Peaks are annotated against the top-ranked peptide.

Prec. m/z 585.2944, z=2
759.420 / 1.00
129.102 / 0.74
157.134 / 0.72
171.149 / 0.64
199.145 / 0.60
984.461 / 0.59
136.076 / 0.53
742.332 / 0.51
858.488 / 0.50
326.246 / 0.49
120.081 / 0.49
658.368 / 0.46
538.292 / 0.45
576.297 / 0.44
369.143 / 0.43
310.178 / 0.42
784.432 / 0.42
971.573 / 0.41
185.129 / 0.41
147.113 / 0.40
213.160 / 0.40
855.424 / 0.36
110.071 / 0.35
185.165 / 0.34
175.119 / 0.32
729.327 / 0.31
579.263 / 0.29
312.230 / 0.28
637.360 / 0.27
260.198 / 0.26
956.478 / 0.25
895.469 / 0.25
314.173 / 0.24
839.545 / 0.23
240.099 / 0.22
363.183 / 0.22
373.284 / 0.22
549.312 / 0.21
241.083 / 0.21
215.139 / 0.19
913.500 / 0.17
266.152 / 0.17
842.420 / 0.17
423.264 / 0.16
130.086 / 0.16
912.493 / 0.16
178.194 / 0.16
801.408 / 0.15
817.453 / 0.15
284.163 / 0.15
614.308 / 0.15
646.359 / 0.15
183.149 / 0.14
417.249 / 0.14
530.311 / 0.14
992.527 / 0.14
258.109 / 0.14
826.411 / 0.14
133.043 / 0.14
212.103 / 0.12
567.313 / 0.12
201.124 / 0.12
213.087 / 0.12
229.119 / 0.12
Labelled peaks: y1 +K at 147.113, y2 +Y at 310.178, y3 +L at 423.264, y4 +D at 538.292, y5 +V at 637.360, y6 +F at 784.432, y7 +Q at 912.493, b2 +QE at 258.109, y1-18 at 129.102, y1-17 at 130.086, y7-17 at 895.469, b2-18 at 240.099, b2-17 at 241.083, b3-17 at 369.143, b6-18 at 729.327, b7-18 at 842.420, precursor-18(2+) at 576.297, F immonium at 120.081, Y immonium at 136.076, y7 isotope at 913.500
First choice: QEQFVDLYK
P(correct): 99%
PTMs: none
Theoretical neutral mass: 1168.5764 Da
Backbone bonds with an ion: 7 of 8
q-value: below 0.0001
Protein match: Endoplasmic reticulum transmembrane helix translocase (ATP13A1, Q9HD20)
Protein's organism: Homo sapiens
Order not fixed by the main ion series: Q1-E2

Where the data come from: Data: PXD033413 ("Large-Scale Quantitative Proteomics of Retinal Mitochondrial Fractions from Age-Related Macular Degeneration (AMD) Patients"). Source organism: Homo sapiens. Conditions of this sample: material: retinal pigment epithelium, organelle-enriched fraction; clinical group: early AMD (Minnesota Grading System stage 2). The peptides result from digestion with trypsin. Mass spectrometer used: Orbitrap Fusion Lumos.